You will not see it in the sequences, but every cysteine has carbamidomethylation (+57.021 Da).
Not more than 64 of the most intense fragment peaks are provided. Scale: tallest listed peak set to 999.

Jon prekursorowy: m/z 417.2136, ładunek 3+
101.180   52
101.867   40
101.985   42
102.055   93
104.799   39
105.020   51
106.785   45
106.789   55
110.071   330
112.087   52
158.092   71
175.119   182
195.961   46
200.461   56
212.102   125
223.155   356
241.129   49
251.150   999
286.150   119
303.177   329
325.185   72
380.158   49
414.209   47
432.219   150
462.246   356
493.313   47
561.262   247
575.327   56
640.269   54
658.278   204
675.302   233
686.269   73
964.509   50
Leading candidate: HLPNLNEEQR (secure)
Modified residues: none
Precursor error: -1.7 ppm
Matched intensity: 84%
Backbone bonds with an ion: 7 of 9
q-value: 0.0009
From protein: Immunoglobulin G-binding protein A (spa, P38507)
Residues: 229-238
Protein's organism: Staphylococcus aureus
Measured neutral mass: 1248.619 Da
Cleavage: one end was not made by the enzyme
What each peak is: y1 at 175.12; y2 at 303.18; y3 at 432.22; y4 at 561.26; y5 at 675.30; b2 at 251.15; b4 at 462.25; b5 at 575.33; y1-NH3 at 158.09; y2-NH3 at 286.15; y3-H2O at 414.21; y5-NH3 at 658.28; a2 at 223.16; internal PN at 212.10; internal LPN at 325.19; imm(E) at 102.06; imm(H) at 110.07; imm(R-NH3) at 112.09

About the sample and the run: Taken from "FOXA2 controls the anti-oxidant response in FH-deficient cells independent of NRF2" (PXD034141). The sample analysed here came from Mus musculus. The study examines how loss of fumarate hydratase (Fh1) and fumarate accumulation remodel chromatin and identifies FOXA2 as a regulator of anti-oxidant genes independent of NRF2. FOXA2 interactors were identified by RIME (rapid immunoprecipitation mass spectrometry of endogenous proteins) in Fh1 floxed control and Fh1-deficient mouse cells, with normal IgG pull-downs as controls, in triplicate. The sample: strain: Fh1-/- clone 1 cell line; material: cells; genotype: Fh1 knockout; time: 48 hours culture; extract: RIME immunoprecipitation, on-bead tryptic digest. enzyme=trypsin. Mass spectrometer Q Exactive HF, fragmentation HCD.